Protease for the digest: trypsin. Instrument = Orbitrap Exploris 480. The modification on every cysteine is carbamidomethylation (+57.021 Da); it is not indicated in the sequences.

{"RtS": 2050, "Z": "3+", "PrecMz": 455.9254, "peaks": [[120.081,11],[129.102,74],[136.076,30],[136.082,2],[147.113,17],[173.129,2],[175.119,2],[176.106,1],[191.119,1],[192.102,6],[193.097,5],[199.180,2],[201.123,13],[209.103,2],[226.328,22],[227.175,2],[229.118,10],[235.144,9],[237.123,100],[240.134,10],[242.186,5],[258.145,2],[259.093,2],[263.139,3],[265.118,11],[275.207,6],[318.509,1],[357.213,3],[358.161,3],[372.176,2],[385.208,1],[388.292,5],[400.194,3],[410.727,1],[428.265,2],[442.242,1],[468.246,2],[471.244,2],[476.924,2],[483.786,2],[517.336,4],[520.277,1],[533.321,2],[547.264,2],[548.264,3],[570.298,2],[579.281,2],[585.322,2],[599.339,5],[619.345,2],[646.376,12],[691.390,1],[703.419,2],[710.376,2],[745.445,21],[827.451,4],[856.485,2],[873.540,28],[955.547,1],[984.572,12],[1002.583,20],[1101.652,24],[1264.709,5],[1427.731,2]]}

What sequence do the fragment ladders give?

Precursor m/z 455.9254, charge 3+, neutral mass 1364.754 Da.

y ladder, read from the C-terminal end, beginning with water plus a proton (19.018):
y1 147.113: +128.095 = K
y2 275.207: +128.094 = K
y3 388.292: +113.085 = L/I
y4 517.336: +129.044 = E
y5 646.376: +129.040 = E
y6 745.445: +99.069 = V
y7 873.540: +128.095 = K
y8 1002.583: +129.043 = E
y9 1101.652: +99.069 = V
y10 1264.709: +163.057 = Y
The last y ion falls 101.05 short of MH+, which corresponds to T

The peptide that matches is TYVEKVEELKK, with a calculated mass of 1364.755 Da. Note that the steps do not separate L from I.

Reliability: almost certain, 99%
Fragment ions: 129.102 y1-18; 136.076 Y immonium; 147.113 y1; 201.123 int. VE-28; 229.118 int. VE; 235.144 int. YV-28; 237.123 a2; 240.134 int. EK-18; 242.186 int. LK; 258.145 int. EK; 259.093 int. EE; 263.139 int. YV; 265.118 b2; 275.207 y2; 357.213 int. VEK; 358.161 int. VEE; 372.176 int. EEL; 388.292 y3; 428.265 y7-18(2+); 471.244 int. VEEL; 517.336 y4; 520.277 int. YVEK; 646.376 y5; 745.445 y6; 873.540 y7; 984.572 y8-18; 1002.583 y8; 1101.652 y9; 1264.709 y10